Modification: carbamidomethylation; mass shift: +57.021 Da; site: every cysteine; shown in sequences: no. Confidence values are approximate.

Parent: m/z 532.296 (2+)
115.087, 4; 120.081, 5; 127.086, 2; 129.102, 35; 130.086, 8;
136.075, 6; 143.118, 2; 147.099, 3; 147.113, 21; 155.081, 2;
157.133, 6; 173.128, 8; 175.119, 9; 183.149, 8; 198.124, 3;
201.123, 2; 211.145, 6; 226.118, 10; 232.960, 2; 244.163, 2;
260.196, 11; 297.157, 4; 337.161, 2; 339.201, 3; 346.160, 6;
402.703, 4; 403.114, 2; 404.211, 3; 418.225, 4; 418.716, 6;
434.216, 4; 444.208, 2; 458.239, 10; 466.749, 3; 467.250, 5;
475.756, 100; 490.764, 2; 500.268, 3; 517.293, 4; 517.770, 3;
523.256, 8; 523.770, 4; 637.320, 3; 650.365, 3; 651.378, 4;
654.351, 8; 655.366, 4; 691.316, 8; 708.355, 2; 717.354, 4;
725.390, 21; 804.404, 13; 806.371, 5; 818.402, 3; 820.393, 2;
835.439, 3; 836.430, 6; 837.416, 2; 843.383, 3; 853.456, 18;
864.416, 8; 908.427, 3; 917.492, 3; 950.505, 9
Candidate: LPQAHQELK
Confidence: 99%
Could also be: -
Modifications: none; Calculated mass: 1062.5822 Da; Backbone bonds with an ion: 7 of 8; Protein: Structural maintenance of chromosomes protein (Smc4, A0A8C2MZE3); Precursor neutral mass: 1062.577 Da
Annotated peaks: 147.113: y_1, 260.196: y_2, 517.293: y_4, 654.351: y_5, 725.390: y_6, 853.456: y_7, 950.505: y_8, 475.756: y_8++, 211.145: b_2, 339.201: b_3, 804.404: b_7, 402.703: b_7++, 917.492: b_8, 129.102: y_1-H2O, 130.086: y_1-NH3, 500.268: y_4-NH3, 637.320: y_5-NH3, 708.355: y_6-NH3, 835.439: y_7-H2O, 836.430: y_7-NH3, 418.225: y_7-H2O++, 418.716: y_7-NH3++, 466.749: y_8-H2O++, 467.250: y_8-NH3++, 183.149: a_2, 198.124: internal PQ-CO, 226.118: internal PQ, 297.157: internal PQA, 337.161: internal QAH, 434.216: internal PQAH, 691.316: internal PQAHQE

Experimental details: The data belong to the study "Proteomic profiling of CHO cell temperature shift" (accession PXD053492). Biological source: Cricetulus griseus. Experimental condition: strain: CHO-K1 (monoclonal antibody producing); material: cells; medium: SFM-II; treatment: temperature shift to 31 °C. Digestion was done with trypsin. Instrument: Orbitrap Eclipse, HCD.